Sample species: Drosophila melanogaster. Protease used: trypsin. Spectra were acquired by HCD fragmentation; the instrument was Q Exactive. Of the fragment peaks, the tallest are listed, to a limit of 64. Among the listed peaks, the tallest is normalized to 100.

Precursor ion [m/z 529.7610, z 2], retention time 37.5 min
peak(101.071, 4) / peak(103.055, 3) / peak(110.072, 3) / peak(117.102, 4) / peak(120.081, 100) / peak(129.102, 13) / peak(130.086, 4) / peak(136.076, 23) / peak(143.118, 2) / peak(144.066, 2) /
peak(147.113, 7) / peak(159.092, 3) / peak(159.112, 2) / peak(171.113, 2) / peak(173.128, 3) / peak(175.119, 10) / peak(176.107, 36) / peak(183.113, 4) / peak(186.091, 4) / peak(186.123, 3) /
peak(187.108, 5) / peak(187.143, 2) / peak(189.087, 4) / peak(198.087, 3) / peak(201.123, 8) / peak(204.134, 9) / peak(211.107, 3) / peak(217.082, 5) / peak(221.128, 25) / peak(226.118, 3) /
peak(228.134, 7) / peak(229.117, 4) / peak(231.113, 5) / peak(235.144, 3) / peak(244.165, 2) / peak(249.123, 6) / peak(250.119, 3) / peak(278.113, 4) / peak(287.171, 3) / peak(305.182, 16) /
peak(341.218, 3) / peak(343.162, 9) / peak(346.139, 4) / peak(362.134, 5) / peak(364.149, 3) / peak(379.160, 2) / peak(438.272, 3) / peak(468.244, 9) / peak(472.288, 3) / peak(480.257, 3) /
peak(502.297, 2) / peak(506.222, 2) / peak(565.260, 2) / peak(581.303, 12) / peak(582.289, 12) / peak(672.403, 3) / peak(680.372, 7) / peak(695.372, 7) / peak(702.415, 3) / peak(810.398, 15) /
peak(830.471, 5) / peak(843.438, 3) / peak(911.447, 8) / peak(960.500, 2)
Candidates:
#1 FTDINYTGK	almost certain
Explained intensity: 68% | Bond coverage: 8 of 8 | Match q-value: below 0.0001 | Precursor neutral mass: 1057.507 Da | Stretches of unproven order: none
Peak labels:
120.081	Imm-F
129.102	y1-H2O
130.086	y1-NH3
136.076	Imm-Y
147.113	y1
186.123	y2-H2O
187.108	y2-NH3
189.087	internal-TD-CO
201.123	internal-DI-CO
204.134	y2
217.082	internal-TD
221.128	a2
228.134	internal-IN
229.117	internal-DI
231.113	b2-H2O
249.123	b2
250.119	internal-NY-CO
278.113	internal-NY
287.171	y3-H2O
305.182	y3
343.162	internal-DIN
346.139	b3-H2O
364.149	b3
379.160	internal-NYT
468.244	y4
506.222	internal-DINY
565.260	y5-NH3
582.289	y5
695.372	y6
810.398	y7
911.447	y8